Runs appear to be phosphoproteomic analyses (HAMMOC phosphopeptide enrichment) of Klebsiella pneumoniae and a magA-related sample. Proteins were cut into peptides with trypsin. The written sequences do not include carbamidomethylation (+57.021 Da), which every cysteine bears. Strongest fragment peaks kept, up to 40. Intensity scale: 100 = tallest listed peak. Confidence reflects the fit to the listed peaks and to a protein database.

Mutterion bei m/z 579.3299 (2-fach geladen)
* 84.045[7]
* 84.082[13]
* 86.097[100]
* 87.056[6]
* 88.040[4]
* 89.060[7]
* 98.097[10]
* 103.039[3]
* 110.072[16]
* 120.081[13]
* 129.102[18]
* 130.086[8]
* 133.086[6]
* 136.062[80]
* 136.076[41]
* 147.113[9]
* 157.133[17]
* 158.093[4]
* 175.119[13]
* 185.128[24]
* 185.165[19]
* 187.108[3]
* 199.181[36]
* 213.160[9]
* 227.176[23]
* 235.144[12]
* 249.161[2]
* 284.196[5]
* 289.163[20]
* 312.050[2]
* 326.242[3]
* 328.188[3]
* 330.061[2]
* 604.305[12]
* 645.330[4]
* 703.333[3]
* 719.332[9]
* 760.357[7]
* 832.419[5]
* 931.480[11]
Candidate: IIVIDVSENR 99%
Chemical formula: C50H88N14O17
Calculated monoisotopic mass: 1156.6452 Da
Matched intensity: 43%
Cleavages seen: 6 of 9
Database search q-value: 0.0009
Order not fixed by the main ion series: V6-E8
Identified fragments:
86.097,immonium L/I
199.181,a2+
227.176,b2+
289.163,y2+
175.119,y1+
604.305,y5+
931.480,y8+
719.332,y6+
84.045,immonium E-H2O
87.056,immonium N
832.419,y7+
158.093,y1-NH3+
88.040,immonium D
328.188,VID internal
326.242,b3+